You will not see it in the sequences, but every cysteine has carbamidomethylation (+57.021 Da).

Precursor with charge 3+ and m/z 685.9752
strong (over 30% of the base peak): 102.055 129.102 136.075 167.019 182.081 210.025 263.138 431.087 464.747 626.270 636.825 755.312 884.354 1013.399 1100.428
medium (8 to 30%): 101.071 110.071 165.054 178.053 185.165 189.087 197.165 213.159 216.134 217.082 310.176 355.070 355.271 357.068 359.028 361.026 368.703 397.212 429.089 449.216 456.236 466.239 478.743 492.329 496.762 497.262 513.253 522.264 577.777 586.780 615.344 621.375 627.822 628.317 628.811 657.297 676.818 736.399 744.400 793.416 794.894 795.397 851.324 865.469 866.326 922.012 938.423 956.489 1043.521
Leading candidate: KIIHEDGYSEEECRQY
Certainty: confident, 99%
Modified residues: only the fixed ones
Formula: C87H130N24O32S
Calculated monoisotopic mass: 2054.9004 Da
Mass error: +1.7 ppm
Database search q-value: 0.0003
From protein: Guanine nucleotide-binding protein G(i) subunit alpha-2 (GNAI2, P04899)
Protein's organism: Homo sapiens
Termini: one end was not made by the enzyme
Fragment assignments: Imm-Q (101.071), Imm-E (102.055), Imm-H (110.071), Imm-Y (136.075), y1 (182.081), internal SE-28 (189.087), internal SE (217.082), b3 (355.271), b6^2 (368.703), b7^2 (397.212), y3-17 (449.216), y3 (466.239), b8^2 (478.743), b4 (492.329), b9-18^2 (513.253), b9^2 (522.264), b10-18^2 (577.777), b10^2 (586.780), b5 (621.375), y4 (626.270), b6 (736.399), y5 (755.312), b7 (793.416), y13^2 (851.324), y6 (884.354), b8 (956.489), y7 (1013.399), b9 (1043.521), y8 (1100.428)

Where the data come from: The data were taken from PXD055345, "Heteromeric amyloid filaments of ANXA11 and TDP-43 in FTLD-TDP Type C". Source organism: Homo sapiens. Sample details: material: prefrontal cortex, sarkosyl-insoluble filament extract; clinical group: FTLD-TDP type C; extract: sarkosyl-insoluble, chymotrypsin digest; fraction: 1. Proteins were digested with chymotrypsin. MS instrument: Q Exactive Plus | fragmentation: HCD.